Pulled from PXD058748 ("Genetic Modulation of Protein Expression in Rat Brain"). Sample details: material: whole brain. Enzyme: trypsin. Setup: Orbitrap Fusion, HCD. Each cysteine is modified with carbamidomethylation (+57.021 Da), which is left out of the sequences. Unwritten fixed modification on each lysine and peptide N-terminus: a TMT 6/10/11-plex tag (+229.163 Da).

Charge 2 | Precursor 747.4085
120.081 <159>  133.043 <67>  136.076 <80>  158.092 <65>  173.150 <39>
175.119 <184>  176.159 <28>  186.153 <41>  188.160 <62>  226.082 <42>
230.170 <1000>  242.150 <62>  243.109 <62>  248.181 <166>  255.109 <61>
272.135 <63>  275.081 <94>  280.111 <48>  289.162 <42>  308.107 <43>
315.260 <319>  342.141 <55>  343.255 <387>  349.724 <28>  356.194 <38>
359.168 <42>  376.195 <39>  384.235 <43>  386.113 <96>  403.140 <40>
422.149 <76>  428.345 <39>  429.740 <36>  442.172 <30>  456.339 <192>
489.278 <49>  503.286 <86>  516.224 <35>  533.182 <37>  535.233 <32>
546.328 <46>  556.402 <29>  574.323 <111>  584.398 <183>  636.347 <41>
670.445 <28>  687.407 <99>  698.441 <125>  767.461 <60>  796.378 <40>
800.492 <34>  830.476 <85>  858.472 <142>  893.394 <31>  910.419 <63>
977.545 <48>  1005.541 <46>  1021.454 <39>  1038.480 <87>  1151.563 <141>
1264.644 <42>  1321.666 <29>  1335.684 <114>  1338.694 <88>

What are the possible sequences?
{"IIQNCFLSNR": "99%"}

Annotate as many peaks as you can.
imm F = 120.081 | imm C(cam) = 133.043 | y(1)-NH3 = 158.092 | y(1) = 175.119 | whole tag = 230.170 | IQ internal = 242.150 | QN internal = 243.109 | y(2)-NH3 = 272.135 | NC internal = 275.081 | CF-CO internal = 280.111 | y(2) = 289.162 | CF internal = 308.107 | a(1) = 315.260 | b(1) = 343.255 | IQN internal = 356.194 | y(3)-NH3 = 359.168 | y(3) = 376.195 | QNC internal = 403.140 | NCF internal = 422.149 | a(2) = 428.345 | b(2) = 456.339 | y(4) = 489.278 | IQNC internal = 516.224 | NCFL internal = 535.233 | a(3) = 556.402 | b(3) = 584.398 | y(5) = 636.347 | a(4) = 670.445 | b(4) = 698.441 | y(6) = 796.378 | a(5) = 830.476 | b(5) = 858.472 | y(7)-NH3 = 893.394 | y(7) = 910.419 | a(6) = 977.545 | b(6) = 1005.541 | y(8)-NH3 = 1021.454 | y(8) = 1038.480 | y(9) = 1151.563

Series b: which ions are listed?
b1, b2, b3, b4, b5 and b6.

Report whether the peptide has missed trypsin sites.
No, none.